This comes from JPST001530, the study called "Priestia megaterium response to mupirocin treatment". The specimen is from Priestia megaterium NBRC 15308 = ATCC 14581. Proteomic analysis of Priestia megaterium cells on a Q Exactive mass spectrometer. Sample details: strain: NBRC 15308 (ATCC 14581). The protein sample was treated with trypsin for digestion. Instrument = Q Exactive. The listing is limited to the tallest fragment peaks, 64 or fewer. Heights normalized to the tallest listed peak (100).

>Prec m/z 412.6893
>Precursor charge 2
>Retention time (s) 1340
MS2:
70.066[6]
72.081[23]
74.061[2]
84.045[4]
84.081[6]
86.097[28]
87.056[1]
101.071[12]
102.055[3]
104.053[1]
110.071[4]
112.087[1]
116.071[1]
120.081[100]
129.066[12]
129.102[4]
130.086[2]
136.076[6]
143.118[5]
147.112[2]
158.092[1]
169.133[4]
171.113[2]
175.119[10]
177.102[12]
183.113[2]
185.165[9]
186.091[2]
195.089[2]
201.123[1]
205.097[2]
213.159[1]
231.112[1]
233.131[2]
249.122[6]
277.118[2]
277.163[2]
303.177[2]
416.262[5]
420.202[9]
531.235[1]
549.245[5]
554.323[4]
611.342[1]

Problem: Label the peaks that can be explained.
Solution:
175.119: y(1) +R
420.202: y(3) +NM
549.245: y(4) +E
129.066: b(2) +AG
158.092: y(1)-NH3
531.235: y(4)-H2O
101.071: a(2)
177.102: internal-GF-CO
205.097: internal-GF
249.122: internal-FE-CO
277.118: internal-FE
84.045: Imm-E-H2O
87.056: Imm-N
102.055: Imm-E
104.053: Imm-M
112.087: Imm-R-NH3
120.081: Imm-F

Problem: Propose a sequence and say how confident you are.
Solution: AGFENMR (95%)

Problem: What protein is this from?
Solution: FAD dependent oxidoreductase family protein (BG04_1954, A0A0B6AH77), residues 272 to 278.

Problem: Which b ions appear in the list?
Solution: b2.

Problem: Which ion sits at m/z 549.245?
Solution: Peak at m/z 549.245, assigned y(4): the last 4 residues (ENMR), charge 1+.

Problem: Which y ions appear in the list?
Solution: y1, y3 and y4.